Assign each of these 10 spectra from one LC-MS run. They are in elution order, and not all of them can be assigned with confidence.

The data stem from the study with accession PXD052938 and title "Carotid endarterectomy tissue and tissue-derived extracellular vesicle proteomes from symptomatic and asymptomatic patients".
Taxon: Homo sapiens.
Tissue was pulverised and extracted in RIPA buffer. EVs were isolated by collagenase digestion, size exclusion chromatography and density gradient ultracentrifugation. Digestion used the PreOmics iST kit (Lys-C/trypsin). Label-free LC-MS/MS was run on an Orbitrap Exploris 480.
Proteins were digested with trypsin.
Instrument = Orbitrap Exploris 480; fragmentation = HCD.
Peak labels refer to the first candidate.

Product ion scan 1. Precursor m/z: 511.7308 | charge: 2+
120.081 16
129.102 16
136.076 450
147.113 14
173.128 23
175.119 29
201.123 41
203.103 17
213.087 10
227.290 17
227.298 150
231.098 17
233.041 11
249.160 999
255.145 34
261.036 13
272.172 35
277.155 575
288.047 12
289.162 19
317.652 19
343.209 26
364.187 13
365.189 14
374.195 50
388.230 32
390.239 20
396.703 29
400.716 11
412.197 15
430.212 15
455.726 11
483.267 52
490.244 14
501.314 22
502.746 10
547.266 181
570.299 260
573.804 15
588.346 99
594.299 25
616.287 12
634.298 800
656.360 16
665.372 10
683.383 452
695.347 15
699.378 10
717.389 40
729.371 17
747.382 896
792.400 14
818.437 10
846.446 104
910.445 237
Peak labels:
| m/z | ion |
|---|---|
| 175.119 | y1 |
| 365.189 | y2 |
| 594.299 | y5 |
| 695.347 | y6 |
| 792.400 | y7 |
| 396.703 | y7++ |
Best candidate: DDPTTGAW(+3.99)R
P(correct): 40%
Close rivals: another sequence or form - 60%

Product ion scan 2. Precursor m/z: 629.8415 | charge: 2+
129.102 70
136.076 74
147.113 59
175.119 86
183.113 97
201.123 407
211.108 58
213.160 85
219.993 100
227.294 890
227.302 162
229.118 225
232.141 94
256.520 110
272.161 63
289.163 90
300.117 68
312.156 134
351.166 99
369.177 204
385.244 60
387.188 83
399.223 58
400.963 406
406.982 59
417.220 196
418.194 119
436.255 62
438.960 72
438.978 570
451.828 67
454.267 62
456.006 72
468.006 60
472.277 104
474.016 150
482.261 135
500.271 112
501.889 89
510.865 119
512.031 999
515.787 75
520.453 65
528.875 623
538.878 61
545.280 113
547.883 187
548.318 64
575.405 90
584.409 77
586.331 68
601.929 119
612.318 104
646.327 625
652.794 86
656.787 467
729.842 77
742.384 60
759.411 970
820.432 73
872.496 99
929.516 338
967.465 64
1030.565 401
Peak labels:
| m/z | ion |
|---|---|
| 289.163 | y2 |
| 417.220 | y4 |
| 545.280 | y5 |
| 646.327 | y6 |
| 759.411 | y7 |
| 872.496 | y8 |
| 929.516 | y9 |
| 1030.565 | y10 |
| 515.787 | y10++ |
| 229.118 | b2 |
| 387.188 | b4 |
| 500.271 | b5 |
| 742.384 | y7-NH3 |
| 211.108 | b2-H2O |
| 312.156 | b3-H2O |
| 369.177 | b4-H2O |
| 482.261 | b5-H2O |
| 201.123 | a2 |
| 472.277 | a5 |
| 272.161 | int TGI |
| 385.244 | int TGII |
Best candidate: EVTGIITQGARN
P(correct): 99%
Close rivals: none in contention
Molecular formula: C52H91N17O19
Calculated mass: 1257.6677 Da
Precursor error: +0.6 ppm
Backbone bonds with an ion: 8 of 11
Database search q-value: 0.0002
Order taken from the database: E1-V2, G9-A10, R11-N12

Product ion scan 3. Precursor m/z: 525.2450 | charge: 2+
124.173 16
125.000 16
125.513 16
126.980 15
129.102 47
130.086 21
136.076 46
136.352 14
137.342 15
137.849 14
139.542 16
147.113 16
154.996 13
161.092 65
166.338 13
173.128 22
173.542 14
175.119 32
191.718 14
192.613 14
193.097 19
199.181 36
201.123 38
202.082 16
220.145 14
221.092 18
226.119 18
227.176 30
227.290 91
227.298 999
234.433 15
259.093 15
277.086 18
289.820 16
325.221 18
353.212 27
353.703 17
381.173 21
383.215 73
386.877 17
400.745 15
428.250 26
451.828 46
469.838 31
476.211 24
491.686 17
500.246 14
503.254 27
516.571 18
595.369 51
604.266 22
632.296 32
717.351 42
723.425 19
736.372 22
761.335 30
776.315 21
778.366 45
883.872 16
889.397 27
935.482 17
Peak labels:
| m/z | ion |
|---|---|
| 161.092 | y2 |
| 227.176 | b2 |
| 503.254 | b4 |
| 632.296 | b5 |
| 761.335 | b6 |
| 889.397 | b7 |
| 199.181 | a2 |
Best candidate: LLEM(+15.99)EEQAA
P(correct): 75%
Close rivals: another sequence or form - 25%

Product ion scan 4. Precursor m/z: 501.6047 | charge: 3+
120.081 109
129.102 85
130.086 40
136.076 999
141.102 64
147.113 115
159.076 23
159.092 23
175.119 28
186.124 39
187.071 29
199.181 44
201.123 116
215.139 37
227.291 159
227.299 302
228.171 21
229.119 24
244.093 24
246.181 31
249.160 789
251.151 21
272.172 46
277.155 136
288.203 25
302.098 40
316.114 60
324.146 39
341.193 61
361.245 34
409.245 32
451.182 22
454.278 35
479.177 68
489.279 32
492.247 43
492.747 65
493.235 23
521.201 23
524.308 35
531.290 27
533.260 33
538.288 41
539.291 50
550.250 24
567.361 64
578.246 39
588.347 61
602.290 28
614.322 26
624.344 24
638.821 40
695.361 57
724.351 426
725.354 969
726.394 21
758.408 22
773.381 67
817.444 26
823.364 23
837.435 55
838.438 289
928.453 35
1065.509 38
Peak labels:
| m/z | ion |
|---|---|
| 147.113 | y1 |
| 341.193 | y3 |
| 454.278 | y4 |
| 567.361 | y5 |
| 638.821 | y11++ |
| 695.361 | y12++ |
| 823.364 | b7 |
| 129.102 | y1-H2O |
| 130.086 | y1-NH3 |
| 186.124 | y2-H2O |
| 199.181 | a2 |
Best candidate: ILDRC(+47.98)SSILLHGK
P(correct): 35%
Close rivals: another sequence or form - 65%

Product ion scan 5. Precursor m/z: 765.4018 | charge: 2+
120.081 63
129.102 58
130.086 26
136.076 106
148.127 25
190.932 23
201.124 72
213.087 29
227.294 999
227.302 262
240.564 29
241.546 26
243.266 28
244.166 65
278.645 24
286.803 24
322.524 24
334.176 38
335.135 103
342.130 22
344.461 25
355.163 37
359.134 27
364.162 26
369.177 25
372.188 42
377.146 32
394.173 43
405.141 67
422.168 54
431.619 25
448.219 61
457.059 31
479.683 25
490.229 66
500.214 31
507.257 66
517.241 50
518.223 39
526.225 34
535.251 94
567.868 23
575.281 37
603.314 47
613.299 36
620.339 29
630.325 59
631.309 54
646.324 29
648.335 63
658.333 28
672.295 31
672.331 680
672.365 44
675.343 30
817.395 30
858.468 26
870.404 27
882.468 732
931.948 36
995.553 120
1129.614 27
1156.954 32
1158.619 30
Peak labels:
| m/z | ion |
|---|---|
| 575.281 | y5 |
| 672.331 | y6 |
| 882.468 | y8 |
| 995.553 | y9 |
| 1158.619 | y10 |
| 201.124 | b2 |
| 372.188 | b4 |
| 535.251 | b5 |
| 648.335 | b6 |
| 858.468 | b8 |
| 129.102 | y1-H2O |
| 130.086 | y1-NH3 |
| 355.163 | b4-NH3 |
| 517.241 | b5-H2O |
| 518.223 | b5-NH3 |
| 630.325 | b6-H2O |
| 631.309 | b6-NH3 |
| 507.257 | a5 |
| 620.339 | a6 |
| 334.176 | int GYI |
| 335.135 | int NGY |
| 422.168 | int SNGY |
| 448.219 | int NGYI |
| 526.225 | int PGQQD |
| 136.076 | immonium Y |
Best candidate: LSNGYIPIPGQQDK
P(correct): 90%
Close rivals: none in contention
Molecular formula: C68H108N18O22
Calculated mass: 1528.7886 Da
Precursor error: +0.3 ppm
Backbone bonds with an ion: 6 of 13
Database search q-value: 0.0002
Order taken from the database: L1-S2, N3-G4, P7-I8, G10-K14

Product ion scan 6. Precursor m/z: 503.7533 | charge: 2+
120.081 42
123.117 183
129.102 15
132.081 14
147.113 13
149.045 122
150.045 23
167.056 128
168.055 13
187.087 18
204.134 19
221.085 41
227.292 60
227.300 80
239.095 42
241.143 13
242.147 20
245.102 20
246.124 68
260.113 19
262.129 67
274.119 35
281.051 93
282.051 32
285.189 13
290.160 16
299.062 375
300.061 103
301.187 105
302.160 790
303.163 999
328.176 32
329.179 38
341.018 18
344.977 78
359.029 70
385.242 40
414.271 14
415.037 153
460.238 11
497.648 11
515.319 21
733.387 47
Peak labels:
| m/z | ion |
|---|---|
| 147.113 | y1 |
| 204.134 | y2 |
| 301.187 | y3 |
| 414.271 | y4 |
| 515.319 | y5 |
| 733.387 | y6 |
| 460.238 | y7++ |
| 274.119 | b2 |
| 129.102 | y1-H2O |
| 246.124 | a2 |
Best candidate: SWW(+31.99)TLPGK
P(correct): 40%
Close rivals: another sequence or form - 60%

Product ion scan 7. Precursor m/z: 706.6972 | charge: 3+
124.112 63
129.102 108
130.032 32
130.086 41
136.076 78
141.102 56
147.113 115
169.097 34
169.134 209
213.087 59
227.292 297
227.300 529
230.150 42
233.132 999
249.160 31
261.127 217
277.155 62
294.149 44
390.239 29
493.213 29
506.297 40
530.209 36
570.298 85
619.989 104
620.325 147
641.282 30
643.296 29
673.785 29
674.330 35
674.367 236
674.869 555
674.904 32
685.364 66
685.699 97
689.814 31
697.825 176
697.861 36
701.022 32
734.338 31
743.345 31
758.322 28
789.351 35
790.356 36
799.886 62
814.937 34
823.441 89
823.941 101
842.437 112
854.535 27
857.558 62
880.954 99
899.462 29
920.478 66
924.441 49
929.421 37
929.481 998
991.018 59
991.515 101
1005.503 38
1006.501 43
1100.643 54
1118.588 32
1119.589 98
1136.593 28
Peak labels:
| m/z | ion |
|---|---|
| 147.113 | y1 |
| 857.558 | y7 |
| 1100.643 | y9 |
| 823.441 | y14++ |
| 880.954 | y15++ |
| 929.481 | y16++ |
| 619.989 | y16+++ |
| 261.127 | b2 |
| 129.102 | y1-H2O |
| 130.086 | y1-NH3 |
| 814.937 | y14-NH3++ |
| 920.478 | y16-H2O++ |
| 233.132 | a2 |
| 685.364 | prec-CH4SO+++ |
| 701.022 | prec-NH3+++ |
| 530.209 | int PDSTE |
| 643.296 | int PDSTEI |
| 620.325 | y16+++ isotope |
| 685.699 | prec-CH4SO+++ isotope |
| 823.941 | y14++ isotope |
Best candidate: M(+15.99)LPDSTEIDQDTINRIIK
P(correct): 90%
Close rivals: none in contention
Molecular formula: C89H152N24O33S
Calculated mass: 2117.0674 Da
Precursor error: +1.1 ppm
Backbone bonds with an ion: 6 of 17
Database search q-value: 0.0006
Order taken from the database: M1-L2, S5-D9, Q10-D11, T12-I17

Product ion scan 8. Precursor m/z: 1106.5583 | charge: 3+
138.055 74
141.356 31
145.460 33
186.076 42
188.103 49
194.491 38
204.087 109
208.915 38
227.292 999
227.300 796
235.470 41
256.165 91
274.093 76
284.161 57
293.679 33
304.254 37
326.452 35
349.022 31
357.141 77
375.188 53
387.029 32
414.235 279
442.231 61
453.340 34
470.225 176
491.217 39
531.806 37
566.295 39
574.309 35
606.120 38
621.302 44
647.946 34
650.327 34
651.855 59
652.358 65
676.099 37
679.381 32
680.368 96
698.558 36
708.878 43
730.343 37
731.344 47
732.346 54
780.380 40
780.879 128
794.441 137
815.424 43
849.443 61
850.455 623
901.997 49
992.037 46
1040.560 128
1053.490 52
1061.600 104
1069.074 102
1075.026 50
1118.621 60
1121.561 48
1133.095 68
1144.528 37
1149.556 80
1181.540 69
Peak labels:
| m/z | ion |
|---|---|
| 414.235 | y4 |
| 794.441 | y8 |
| 1061.600 | y11 |
| 1118.621 | y12 |
| 651.855 | y14++ |
| 680.368 | y15++ |
| 708.878 | y16++ |
| 850.455 | y19++ |
| 992.037 | y22++ |
| 1040.560 | y23++ |
| 1069.074 | y24++ |
| 1133.095 | y25++ |
| 357.141 | b4 |
| 470.225 | b5 |
| 1053.490 | b11 |
| 1181.540 | b12 |
| 284.161 | y3-NH3 |
| 442.231 | a5 |
| 652.358 | y14++ isotope |
Best candidate: GEP(+15.99)GIP(+15.99)GDQGLQGPP(+15.99)GIP(+15.99)GIGGPSGPIGPP(+15.99)GIP(+15.99)GPK
P(correct): 40%
Close rivals: another sequence or form - 60%

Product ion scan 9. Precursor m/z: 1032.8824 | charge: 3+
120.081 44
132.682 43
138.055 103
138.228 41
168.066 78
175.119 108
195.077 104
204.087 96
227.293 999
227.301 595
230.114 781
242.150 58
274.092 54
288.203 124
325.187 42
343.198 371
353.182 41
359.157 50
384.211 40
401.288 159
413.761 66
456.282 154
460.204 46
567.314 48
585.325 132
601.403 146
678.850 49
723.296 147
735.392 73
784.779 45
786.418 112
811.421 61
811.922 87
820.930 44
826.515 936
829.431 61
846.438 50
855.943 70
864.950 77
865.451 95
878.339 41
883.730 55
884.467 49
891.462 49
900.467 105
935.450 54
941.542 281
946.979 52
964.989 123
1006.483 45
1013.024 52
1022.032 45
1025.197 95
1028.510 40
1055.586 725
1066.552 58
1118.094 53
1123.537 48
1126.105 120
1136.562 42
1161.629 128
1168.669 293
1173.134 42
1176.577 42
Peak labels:
| m/z | ion |
|---|---|
| 175.119 | y1 |
| 288.203 | y2 |
| 401.288 | y3 |
| 601.403 | y5 |
| 826.515 | y7 |
| 413.761 | y7++ |
| 941.542 | y8 |
| 1055.586 | y9 |
| 1168.669 | y10 |
| 1126.105 | y21++ |
| 1161.629 | y22++ |
| 230.114 | b2 |
| 343.198 | b3 |
| 456.282 | b4 |
| 585.325 | b5 |
| 846.438 | b7 |
| 678.850 | b12++ |
| 735.392 | b13++ |
| 829.431 | b15++ |
| 864.950 | b16++ |
| 900.467 | b17++ |
| 964.989 | b18++ |
| 325.187 | b3-H2O |
| 567.314 | b5-H2O |
| 1028.510 | b9-H2O |
| 855.943 | b16-H2O++ |
| 891.462 | b17-H2O++ |
| 1013.024 | b19-NH3++ |
| 242.150 | int QI |
| 359.157 | int SAAE |
| 865.451 | b16++ isotope |
Best candidate: TQILEW(+3.99)AAERGPITSAAELNDPQSILLR
P(correct): 90%
Close rivals: none in contention
Molecular formula: C135H222N38O45
Calculated mass: 3095.6251 Da
Precursor error: +0.1 ppm
Backbone bonds with an ion: 19 of 27
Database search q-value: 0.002
Order taken from the database: T1-Q2, A8-P12, T14-S15, P22-Q23, S24-I25

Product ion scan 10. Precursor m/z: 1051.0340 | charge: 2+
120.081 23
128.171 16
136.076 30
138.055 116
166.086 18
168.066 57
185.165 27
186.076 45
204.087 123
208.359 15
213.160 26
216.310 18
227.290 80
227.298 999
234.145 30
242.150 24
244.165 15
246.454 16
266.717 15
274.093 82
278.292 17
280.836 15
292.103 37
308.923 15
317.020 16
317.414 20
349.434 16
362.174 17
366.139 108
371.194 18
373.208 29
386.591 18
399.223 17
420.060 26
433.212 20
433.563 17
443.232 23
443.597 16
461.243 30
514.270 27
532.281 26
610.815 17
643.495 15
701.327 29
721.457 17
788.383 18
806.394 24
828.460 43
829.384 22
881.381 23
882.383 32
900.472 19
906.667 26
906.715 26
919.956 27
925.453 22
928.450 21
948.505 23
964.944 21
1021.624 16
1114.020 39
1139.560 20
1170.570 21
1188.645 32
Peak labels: none made
Best candidate: no confident match